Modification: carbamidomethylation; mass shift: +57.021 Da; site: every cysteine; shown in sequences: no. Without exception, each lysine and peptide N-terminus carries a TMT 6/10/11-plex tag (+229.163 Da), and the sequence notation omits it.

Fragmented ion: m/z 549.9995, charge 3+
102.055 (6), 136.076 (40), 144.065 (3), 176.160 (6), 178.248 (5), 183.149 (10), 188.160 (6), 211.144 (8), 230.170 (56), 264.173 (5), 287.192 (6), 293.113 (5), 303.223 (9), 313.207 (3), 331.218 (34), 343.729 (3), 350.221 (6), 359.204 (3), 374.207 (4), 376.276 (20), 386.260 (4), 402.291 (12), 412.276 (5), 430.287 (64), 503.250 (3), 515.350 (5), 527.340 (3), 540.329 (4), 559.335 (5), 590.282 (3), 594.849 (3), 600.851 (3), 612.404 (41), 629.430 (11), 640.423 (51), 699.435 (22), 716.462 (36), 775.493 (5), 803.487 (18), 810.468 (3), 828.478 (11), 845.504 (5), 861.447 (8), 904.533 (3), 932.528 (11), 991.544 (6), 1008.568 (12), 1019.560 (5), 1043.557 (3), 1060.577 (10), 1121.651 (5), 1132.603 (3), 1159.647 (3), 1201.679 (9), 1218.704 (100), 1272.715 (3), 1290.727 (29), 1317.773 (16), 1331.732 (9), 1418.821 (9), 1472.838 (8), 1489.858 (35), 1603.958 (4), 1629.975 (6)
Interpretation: TVPLYESPRK, high, 99%
Formula: C70[13C]8H128N16[15N]2O20
Monoisotopic mass: 1646.9761 Da
Matched intensity: 78%
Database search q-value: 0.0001
Precursor neutral mass: 1646.977 Da
Order not shown by the fragments: P8-R9
Ions assigned:
102.055 → immonium E
136.076 → immonium Y
183.149 → PL-28 internal
211.144 → PL internal
230.170 → cleaved tag
293.113 → YE internal
303.223 → a1
331.218 → b1
350.221 → y4-17^2+
374.207 → PLY internal
376.276 → y1
402.291 → a2
412.276 → b2-18
430.287 → b2
503.250 → PLYE internal
515.350 → y2-17
527.340 → b3
590.282 → PLYES internal
600.851 → y8-18^2+
612.404 → y3-17
629.430 → y3
640.423 → b4
699.435 → y4-17
716.462 → y4
775.493 → a5
803.487 → b5
828.478 → y5-17
845.504 → y5
904.533 → a6
932.528 → b6
991.544 → y6-17
1008.568 → y6
1019.560 → b7
1121.651 → y7
1201.679 → y8-17
1218.704 → y8
1272.715 → b9
1317.773 → y9

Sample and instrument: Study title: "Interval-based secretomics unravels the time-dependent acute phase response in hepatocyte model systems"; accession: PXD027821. Sample organism: Homo sapiens. The sample: material: secretome (cell culture supernatant). The proteins were cleaved with trypsin. These spectra were measured on Q Exactive.